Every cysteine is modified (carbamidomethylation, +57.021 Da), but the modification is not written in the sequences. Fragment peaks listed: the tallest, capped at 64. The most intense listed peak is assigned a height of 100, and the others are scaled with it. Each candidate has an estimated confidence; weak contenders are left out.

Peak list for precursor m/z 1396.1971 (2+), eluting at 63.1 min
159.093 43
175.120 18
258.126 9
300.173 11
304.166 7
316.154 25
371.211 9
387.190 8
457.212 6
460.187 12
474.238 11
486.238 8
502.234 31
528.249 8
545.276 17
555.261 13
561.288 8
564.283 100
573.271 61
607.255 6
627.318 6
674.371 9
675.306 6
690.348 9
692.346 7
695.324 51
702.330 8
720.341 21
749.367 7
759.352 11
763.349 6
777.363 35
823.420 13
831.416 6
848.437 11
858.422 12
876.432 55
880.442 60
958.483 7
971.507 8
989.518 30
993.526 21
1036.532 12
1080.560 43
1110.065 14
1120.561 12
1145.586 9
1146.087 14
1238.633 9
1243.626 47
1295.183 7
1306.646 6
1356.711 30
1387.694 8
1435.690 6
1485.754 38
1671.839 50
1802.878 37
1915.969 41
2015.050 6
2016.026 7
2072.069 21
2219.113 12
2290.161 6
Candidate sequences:
1. SDIWAFGVLMWEIYSLGKMPYER - high
Modifications: none; Chemical formula: C132H191N29O34S2; Mass error: +8.8 ppm; Bond coverage: 19 of 22; Protein match: Tyrosine-protein kinase BTK (BTK, Q06187); Precursor neutral mass: 2790.380 Da; Residues the ladder does not order: S1-I3, P20-Y21
Fragment assignments: 159.093 is W immonium, 175.120 is y1, 258.126 is internal WA, 300.173 is internal IW, 304.166 is y2, 316.154 is b3, 371.211 is internal IWA, 474.238 is a4, 486.238 is internal DIWA, 502.234 is b4, 545.276 is a5, 555.261 is b5-18, 564.283 is y4, 573.271 is b5, 692.346 is a6, 695.324 is y5, 702.330 is b6-18, 720.341 is b6, 749.367 is a7, 759.352 is b7-18, 777.363 is b7, 823.420 is y6, 848.437 is a8, 858.422 is b8-18, 876.432 is b8, 880.442 is y7, 958.483 is y15(2+), 971.507 is b9-18, 989.518 is b9, 993.526 is y8, 1036.532 is y17(2+), 1080.560 is y9, 1110.065 is y18(2+), 1120.561 is b10, 1145.586 is y19(2+), 1146.087 is y19(2+) isotope, 1238.633 is y20(2+), 1243.626 is y10, 1306.646 is b11, 1356.711 is y11, 1387.694 is precursor-17(2+), 1435.690 is b12, 1485.754 is y12, 1671.839 is y13, 1802.878 is y14, 1915.969 is y15, 2072.069 is y17, 2219.113 is y18, 2290.161 is y19

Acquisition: Organism of origin: Homo sapiens. Proteins were proteolysed with trypsin. Fragmentation method: HCD.